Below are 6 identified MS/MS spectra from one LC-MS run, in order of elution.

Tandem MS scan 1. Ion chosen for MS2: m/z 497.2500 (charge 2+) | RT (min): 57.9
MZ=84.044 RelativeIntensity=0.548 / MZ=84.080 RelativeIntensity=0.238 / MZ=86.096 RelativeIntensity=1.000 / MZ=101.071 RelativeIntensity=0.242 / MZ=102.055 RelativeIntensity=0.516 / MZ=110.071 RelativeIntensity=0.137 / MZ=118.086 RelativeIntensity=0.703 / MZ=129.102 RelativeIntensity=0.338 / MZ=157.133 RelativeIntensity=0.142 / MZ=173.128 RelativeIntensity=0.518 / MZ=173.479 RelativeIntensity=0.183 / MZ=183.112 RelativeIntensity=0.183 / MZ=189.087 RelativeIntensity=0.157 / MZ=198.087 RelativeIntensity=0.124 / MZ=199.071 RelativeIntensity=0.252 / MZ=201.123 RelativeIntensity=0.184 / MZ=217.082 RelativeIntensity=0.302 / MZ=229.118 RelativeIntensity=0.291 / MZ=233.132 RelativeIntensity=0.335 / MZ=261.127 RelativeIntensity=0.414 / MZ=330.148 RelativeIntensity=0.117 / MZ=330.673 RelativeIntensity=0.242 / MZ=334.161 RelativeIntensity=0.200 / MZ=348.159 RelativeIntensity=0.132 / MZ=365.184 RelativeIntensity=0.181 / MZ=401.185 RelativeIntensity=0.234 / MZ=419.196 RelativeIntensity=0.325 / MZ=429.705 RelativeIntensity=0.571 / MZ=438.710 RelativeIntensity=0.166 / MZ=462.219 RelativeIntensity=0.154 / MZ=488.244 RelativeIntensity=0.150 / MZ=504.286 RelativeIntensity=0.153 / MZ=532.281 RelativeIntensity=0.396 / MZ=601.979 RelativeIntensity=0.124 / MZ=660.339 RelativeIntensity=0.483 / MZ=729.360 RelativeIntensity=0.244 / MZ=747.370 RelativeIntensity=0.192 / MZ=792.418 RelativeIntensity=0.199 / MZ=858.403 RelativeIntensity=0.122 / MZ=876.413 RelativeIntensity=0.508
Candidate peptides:
  M(ox)LSAIQSEV (confident)
Fragment annotation: [(118.09, "y1"), (334.16, "y3"), (462.22, "y4"), (261.13, "b2"), (348.16, "b3"), (419.20, "b4"), (532.28, "b5"), (660.34, "b6"), (747.37, "b7"), (876.41, "b8"), (229.12, "y2-18"), (330.15, "b3-18"), (401.19, "b4-18"), (729.36, "b7-18"), (858.40, "b8-18"), (233.13, "a2"), (504.29, "a5"), (488.24, "p-18^2"), (173.13, "internal LS-28"), (183.11, "internal LS-18"), (189.09, "internal SE-28"), (199.07, "internal SE-18"), (201.12, "internal LS"), (217.08, "internal SE"), (84.04, "imm. E-18"), (86.10, "imm. L/I"), (101.07, "imm. Q"), (102.06, "imm. E")]

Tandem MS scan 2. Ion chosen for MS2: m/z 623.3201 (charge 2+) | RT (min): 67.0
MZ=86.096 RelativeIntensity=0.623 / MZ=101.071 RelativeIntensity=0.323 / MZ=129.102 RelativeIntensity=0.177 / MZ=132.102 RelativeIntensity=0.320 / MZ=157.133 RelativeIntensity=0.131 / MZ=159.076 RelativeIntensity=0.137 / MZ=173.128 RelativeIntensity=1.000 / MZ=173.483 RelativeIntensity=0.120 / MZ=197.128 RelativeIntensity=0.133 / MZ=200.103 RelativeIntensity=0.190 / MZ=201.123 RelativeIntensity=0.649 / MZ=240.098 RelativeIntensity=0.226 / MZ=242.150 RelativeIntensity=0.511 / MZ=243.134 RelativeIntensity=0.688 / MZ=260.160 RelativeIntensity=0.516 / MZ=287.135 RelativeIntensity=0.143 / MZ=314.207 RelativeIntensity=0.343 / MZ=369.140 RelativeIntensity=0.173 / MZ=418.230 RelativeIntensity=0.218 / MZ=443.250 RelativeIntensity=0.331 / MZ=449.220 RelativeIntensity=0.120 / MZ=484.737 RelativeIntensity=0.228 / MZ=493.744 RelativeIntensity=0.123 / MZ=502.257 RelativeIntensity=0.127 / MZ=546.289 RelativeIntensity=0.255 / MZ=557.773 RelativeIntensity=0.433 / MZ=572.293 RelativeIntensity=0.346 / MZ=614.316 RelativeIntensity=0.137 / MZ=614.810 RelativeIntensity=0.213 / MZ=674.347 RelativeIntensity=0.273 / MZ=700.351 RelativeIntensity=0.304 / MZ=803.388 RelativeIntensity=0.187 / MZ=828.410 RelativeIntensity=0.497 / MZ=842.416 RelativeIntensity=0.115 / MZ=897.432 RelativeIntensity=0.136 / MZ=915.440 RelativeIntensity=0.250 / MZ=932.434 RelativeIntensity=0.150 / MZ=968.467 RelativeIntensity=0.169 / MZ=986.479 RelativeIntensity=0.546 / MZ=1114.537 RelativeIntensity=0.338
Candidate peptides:
  SLLEEQQSAQL (confident)
Fragment annotation: [(132.10, "y1"), (260.16, "y2"), (418.23, "y4"), (546.29, "y5"), (674.35, "y6"), (803.39, "y7"), (932.43, "y8"), (201.12, "b2"), (314.21, "b3"), (443.25, "b4"), (572.29, "b5"), (700.35, "b6"), (828.41, "b7"), (915.44, "b8"), (986.48, "b9"), (1114.54, "b10"), (242.15, "y2-18"), (243.13, "y2-17"), (897.43, "b8-18"), (968.47, "b9-18"), (173.13, "a2"), (614.32, "p-18^2"), (614.81, "p-17^2"), (159.08, "internal SA"), (200.10, "internal AQ"), (287.14, "internal QSA"), (86.10, "imm. L/I"), (101.07, "imm. Q")]

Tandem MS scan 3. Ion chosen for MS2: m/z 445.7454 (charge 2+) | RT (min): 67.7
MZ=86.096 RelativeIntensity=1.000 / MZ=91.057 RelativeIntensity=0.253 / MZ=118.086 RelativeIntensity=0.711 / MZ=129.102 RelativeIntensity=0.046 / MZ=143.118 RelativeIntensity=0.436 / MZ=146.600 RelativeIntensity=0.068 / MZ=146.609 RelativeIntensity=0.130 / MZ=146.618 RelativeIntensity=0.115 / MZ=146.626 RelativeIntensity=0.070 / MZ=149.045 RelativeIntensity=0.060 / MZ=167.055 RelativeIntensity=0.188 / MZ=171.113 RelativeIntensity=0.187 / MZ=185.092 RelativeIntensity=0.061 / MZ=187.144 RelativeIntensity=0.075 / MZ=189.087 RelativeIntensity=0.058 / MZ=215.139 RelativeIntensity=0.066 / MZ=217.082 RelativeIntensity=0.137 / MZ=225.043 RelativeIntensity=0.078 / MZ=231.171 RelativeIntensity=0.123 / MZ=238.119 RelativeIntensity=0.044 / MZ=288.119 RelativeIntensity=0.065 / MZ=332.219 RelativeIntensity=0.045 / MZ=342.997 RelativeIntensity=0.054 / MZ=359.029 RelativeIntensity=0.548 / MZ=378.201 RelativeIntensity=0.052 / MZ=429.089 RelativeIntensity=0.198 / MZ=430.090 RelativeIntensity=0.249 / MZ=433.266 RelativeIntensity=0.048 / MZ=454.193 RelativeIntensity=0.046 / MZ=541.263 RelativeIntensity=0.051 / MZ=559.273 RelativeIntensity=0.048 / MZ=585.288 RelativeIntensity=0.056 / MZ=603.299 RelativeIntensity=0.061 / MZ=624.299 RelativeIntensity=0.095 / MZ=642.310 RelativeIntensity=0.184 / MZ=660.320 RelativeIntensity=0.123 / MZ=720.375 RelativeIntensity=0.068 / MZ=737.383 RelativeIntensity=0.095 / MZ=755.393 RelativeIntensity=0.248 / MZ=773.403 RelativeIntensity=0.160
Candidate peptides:
  GLSEATTLV (confident)
Fragment annotation: [(118.09, "y1"), (231.17, "y2"), (332.22, "y3"), (433.27, "y4"), (720.38, "y7"), (171.11, "b2"), (559.27, "b6"), (660.32, "b7"), (773.40, "b8"), (541.26, "b6-18"), (642.31, "b7-18"), (755.39, "b8-18"), (143.12, "a2"), (187.14, "internal TL-28"), (189.09, "internal SE-28"), (215.14, "internal TL"), (217.08, "internal SE"), (288.12, "internal SEA"), (86.10, "imm. L/I")]

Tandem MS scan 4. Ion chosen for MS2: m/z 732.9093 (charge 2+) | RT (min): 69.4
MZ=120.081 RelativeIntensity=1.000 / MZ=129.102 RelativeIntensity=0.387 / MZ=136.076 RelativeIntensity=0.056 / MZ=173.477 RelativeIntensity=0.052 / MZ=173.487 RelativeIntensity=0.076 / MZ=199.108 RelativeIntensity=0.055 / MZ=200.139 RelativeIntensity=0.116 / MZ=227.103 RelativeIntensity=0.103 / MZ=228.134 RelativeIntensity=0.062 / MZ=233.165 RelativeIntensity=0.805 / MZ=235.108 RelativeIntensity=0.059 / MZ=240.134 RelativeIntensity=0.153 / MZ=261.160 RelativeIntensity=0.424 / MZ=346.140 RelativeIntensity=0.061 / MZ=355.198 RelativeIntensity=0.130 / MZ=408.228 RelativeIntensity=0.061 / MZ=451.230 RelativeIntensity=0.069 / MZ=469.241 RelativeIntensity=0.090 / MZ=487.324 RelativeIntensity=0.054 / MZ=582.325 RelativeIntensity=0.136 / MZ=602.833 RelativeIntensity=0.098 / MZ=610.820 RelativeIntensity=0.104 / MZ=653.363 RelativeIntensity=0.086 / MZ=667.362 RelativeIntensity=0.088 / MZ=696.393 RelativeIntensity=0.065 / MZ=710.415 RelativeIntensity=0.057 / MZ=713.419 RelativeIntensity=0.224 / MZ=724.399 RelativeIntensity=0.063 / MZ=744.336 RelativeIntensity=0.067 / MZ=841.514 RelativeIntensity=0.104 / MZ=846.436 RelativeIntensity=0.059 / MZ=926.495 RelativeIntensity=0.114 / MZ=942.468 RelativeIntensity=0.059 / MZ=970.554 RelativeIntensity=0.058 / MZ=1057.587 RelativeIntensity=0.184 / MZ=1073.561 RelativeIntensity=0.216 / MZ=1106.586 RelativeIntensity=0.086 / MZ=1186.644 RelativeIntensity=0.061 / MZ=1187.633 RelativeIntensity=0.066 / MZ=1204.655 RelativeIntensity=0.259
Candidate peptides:
  FLFSEKPEKNLL (confident)
Fragment annotation: [(487.32, "y4"), (713.42, "y6"), (841.51, "y7"), (970.55, "y8"), (1057.59, "y9"), (1204.66, "y10"), (602.83, "y10^2"), (261.16, "b2"), (408.23, "b3"), (1106.59, "b9"), (610.82, "b10^2"), (667.36, "b11^2"), (696.39, "y6-17"), (1186.64, "y10-18"), (1187.63, "y10-17"), (233.17, "a2"), (724.40, "p-17^2"), (199.11, "internal PE-28"), (200.14, "internal NL-28"), (227.10, "internal PE"), (228.13, "internal NL"), (235.11, "internal FS"), (355.20, "internal EKP"), (469.24, "internal PEKN"), (582.33, "internal PEKNL"), (120.08, "imm. F")]

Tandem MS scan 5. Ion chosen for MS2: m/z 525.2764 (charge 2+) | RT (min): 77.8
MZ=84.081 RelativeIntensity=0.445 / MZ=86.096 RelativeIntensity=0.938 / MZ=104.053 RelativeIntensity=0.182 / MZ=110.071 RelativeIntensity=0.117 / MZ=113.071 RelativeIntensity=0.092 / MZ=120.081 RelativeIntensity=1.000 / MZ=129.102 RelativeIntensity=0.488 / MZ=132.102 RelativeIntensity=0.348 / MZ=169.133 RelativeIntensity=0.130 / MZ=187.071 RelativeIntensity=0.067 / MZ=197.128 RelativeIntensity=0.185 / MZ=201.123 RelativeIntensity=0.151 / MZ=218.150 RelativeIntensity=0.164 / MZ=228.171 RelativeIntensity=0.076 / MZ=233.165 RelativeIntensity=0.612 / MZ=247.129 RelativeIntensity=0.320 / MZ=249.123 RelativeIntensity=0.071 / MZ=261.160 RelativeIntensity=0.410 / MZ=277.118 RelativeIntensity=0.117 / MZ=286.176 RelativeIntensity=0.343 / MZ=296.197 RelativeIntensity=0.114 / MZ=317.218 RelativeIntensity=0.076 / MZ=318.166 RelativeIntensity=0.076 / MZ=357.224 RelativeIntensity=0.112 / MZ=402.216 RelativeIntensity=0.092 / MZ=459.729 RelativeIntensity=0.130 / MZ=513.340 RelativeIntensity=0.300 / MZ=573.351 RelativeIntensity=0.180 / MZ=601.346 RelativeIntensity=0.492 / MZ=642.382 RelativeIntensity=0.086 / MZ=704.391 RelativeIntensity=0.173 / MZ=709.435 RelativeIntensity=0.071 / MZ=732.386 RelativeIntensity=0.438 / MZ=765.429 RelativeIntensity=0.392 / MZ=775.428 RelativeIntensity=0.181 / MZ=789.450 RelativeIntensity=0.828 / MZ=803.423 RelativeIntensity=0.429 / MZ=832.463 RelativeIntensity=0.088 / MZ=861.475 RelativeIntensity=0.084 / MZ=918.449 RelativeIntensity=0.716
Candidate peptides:
  RLSPFMADI (confident)
Fragment annotation: [(132.10, "y1"), (247.13, "y2"), (318.17, "y3"), (357.22, "b3"), (601.35, "b5"), (732.39, "b6"), (803.42, "b7"), (402.22, "b7^2"), (918.45, "b8"), (459.73, "b8^2"), (573.35, "a5"), (704.39, "a6"), (775.43, "a7"), (187.07, "internal AD"), (201.12, "internal LS"), (86.10, "imm. L/I"), (104.05, "imm. M"), (120.08, "imm. F")]
Looks chimeric with: FLFEPVVKA (2+), giving y2 218.15, b2 261.16, y3 317.22, y5 513.34, y6 642.38, y7 789.45, b7 832.46

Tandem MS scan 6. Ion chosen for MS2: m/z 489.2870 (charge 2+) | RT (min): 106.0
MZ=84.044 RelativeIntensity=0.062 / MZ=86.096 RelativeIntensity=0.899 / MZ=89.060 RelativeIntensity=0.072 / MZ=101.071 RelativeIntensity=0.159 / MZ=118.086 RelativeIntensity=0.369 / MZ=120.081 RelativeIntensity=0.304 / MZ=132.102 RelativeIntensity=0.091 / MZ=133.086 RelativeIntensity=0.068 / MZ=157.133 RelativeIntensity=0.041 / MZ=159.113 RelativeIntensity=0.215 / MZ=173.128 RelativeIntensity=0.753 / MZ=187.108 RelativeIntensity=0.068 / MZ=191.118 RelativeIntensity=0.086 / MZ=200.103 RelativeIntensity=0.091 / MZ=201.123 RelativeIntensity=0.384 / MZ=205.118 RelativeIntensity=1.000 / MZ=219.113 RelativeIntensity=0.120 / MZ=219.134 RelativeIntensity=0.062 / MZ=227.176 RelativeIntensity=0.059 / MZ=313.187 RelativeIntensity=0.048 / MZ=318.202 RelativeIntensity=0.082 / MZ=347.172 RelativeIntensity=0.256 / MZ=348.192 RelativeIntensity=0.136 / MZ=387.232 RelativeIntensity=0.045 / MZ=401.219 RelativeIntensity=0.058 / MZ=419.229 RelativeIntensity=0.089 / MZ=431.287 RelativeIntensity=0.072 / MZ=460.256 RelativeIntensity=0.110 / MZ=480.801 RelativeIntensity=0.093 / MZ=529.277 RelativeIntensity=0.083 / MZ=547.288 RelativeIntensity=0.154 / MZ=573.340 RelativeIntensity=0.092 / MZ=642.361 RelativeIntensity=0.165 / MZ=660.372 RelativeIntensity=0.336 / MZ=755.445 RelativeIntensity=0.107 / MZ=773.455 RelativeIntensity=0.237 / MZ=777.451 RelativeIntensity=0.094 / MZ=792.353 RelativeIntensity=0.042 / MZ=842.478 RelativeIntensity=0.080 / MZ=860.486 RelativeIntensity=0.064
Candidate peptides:
  SIFAQIISV (confident)
Fragment annotation: [(118.09, "y1"), (205.12, "y2"), (318.20, "y3"), (431.29, "y4"), (777.45, "y7"), (201.12, "b2"), (348.19, "b3"), (419.23, "b4"), (547.29, "b5"), (660.37, "b6"), (773.46, "b7"), (860.49, "b8"), (187.11, "y2-18"), (401.22, "b4-18"), (529.28, "b5-18"), (642.36, "b6-18"), (755.45, "b7-18"), (842.48, "b8-18"), (173.13, "a2"), (191.12, "internal FA-28"), (200.10, "internal AQ"), (219.11, "internal FA"), (227.18, "internal II"), (313.19, "internal AQI"), (347.17, "internal FAQ"), (460.26, "internal IFAQ"), (84.04, "imm. Q-17"), (86.10, "imm. L/I"), (101.07, "imm. Q"), (120.08, "imm. F")]

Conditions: Species of origin: Homo sapiens. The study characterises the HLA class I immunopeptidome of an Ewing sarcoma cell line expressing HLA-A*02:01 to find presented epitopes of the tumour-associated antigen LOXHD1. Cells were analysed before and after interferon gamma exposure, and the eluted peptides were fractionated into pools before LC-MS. Experimental condition: run type: fraction series; strain: SK-N-MC expressing HLA-A*02:01; material: cells; health: Ewing sarcoma; treatment: interferon gamma; dose: 100 IU/mL; time: 24 h; extract: HLA class I peptides (bb7.2 immunoprecipitation); fraction: 8. Prep note: protease digestion skipped. Mass spectrometer Orbitrap Fusion, fragmentation HCD.